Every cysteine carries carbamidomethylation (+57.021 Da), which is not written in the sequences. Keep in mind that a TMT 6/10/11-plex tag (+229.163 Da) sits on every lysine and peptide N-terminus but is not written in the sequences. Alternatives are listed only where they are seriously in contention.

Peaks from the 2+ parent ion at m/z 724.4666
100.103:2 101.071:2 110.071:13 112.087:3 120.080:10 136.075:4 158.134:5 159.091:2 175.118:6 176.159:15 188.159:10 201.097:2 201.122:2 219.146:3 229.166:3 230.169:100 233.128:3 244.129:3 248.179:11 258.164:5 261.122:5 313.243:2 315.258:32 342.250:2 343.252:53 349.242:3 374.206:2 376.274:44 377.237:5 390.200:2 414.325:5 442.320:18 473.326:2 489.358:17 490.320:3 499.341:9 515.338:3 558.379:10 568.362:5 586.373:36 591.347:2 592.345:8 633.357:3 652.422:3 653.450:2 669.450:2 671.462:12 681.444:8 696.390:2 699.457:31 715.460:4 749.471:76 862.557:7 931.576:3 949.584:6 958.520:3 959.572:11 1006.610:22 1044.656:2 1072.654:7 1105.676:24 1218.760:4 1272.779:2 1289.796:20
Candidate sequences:
- IVGSLPYIK: 0.99
PTMs: only the fixed ones; Monoisotopic mass: 1446.9216 Da; Precursor mass error: -2.0 ppm; Share of listed intensity explained: 78%; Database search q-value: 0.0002; Neutral mass: 1446.919 Da; Residues the ladder does not order: none
Peaks accounted for:
100.103 2 n/a
101.071 2 n/a
110.071 13 n/a
112.087 3 n/a
120.080 10 n/a
136.075 4 imm. Y
158.134 5 n/a
159.091 2 n/a
175.118 6 n/a
176.159 15 n/a
188.159 10 n/a
201.097 2 n/a
201.122 2 internal SL
219.146 3 n/a
229.166 3 n/a
230.169 100 cleaved tag
233.128 3 internal PY-28
244.129 3 internal VGS
248.179 11 n/a
258.164 5 n/a
261.122 5 internal PY
313.243 2 n/a
315.258 32 a1
342.250 2 n/a
343.252 53 b1
349.242 3 n/a
374.206 2 internal LPY
376.274 44 y1
377.237 5 n/a
390.200 2 n/a
414.325 5 a2
442.320 18 b2
473.326 2 n/a
489.358 17 y2
490.320 3 n/a
499.341 9 b3
515.338 3 n/a
558.379 10 a4
568.362 5 b4-18
586.373 36 b4
591.347 2 n/a
592.345 8 n/a
633.357 3 n/a
652.422 3 y3
653.450 2 n/a
669.450 2 n/a
671.462 12 a5
681.444 8 b5-18
696.390 2 n/a
699.457 31 b5
715.460 4 precursor-18(2+)
749.471 76 y4
862.557 7 y5
931.576 3 y6-18
949.584 6 y6
958.520 3 n/a
959.572 11 b7
1006.610 22 y7
1044.656 2 a8
1072.654 7 b8
1105.676 24 y8
1218.760 4 n/a
1272.779 2 n/a
1289.796 20 n/a

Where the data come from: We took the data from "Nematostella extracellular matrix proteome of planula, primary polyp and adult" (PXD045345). Biological source: Nematostella vectensis. Conditions of this sample: material: decellularized mesoglea (extracellular matrix). Proteolytic enzyme: trypsin. The experiment used Q Exactive as its mass spectrometer.